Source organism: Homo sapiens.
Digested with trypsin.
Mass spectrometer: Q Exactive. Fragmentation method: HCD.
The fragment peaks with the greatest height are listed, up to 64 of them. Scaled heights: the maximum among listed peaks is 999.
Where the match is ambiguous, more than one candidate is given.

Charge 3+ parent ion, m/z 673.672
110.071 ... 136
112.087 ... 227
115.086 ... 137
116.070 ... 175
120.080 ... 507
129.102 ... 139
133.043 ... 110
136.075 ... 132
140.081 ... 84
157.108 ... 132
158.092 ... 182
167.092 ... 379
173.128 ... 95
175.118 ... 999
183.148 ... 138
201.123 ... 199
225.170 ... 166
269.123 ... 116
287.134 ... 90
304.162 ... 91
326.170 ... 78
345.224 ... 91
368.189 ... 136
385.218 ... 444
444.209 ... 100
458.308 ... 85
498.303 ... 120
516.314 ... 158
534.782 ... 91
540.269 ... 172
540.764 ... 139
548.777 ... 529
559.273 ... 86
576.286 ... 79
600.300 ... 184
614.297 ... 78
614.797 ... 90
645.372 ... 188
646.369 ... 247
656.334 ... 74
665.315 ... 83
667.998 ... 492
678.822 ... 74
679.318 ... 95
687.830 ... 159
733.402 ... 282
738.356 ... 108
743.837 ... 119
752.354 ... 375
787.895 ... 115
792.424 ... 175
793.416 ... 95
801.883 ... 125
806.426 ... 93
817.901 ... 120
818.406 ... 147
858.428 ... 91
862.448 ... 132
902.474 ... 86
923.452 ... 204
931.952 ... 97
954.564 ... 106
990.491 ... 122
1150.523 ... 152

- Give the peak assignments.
  110.071 [immonium H] | 112.087 [immonium R-NH3] | 120.080 [immonium F] | 157.108 [y1-H2O] | 158.092 [y1-NH3] | 175.118 [y1] | 287.134 [y2-NH3] | 304.162 [y2] | 368.189 [b3-NH3] | 385.218 [b3] | 498.303 [b4] | 516.314 [y4] | 540.269 [b8-NH3^2+] | 548.777 [b8^2+] | 559.273 [y8^2+] | 614.297 [b9^2+] | 614.797 [y9-H2O^2+] | 645.372 [b5] | 667.998 [p-NH3^3+] | 678.822 [b10-H2O^2+] | 679.318 [b10-NH3^2+] | 687.830 [b10^2+] | 743.837 [b11-NH3^2+] | 752.354 [b11^2+] | 792.424 [y6] | 801.883 [b12^2+] | 817.901 [y12^2+] | 818.406 [y12^2+ isotope] | 858.428 [b13^2+] | 902.474 [b7] | 923.452 [y7] | 931.952 [y14^2+]

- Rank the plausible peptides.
  RLDLFQEH[+57.0215]MFEVLER
Chance of being right: 90%

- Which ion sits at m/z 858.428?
  The annotation at m/z 858.428 is b13^2+, which stands for the first 13 residues (RLDLFQEHMFEVL), charge 2+.

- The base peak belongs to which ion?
  The signal at m/z 175.118 corresponds to y1, namely the last residue (R), charge 1+.

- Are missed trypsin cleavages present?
  Missed cleavage count: 1; located after R1.

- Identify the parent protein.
  Protein polybromo-1 (PBRM1, Q86U86), residues 836 to 850.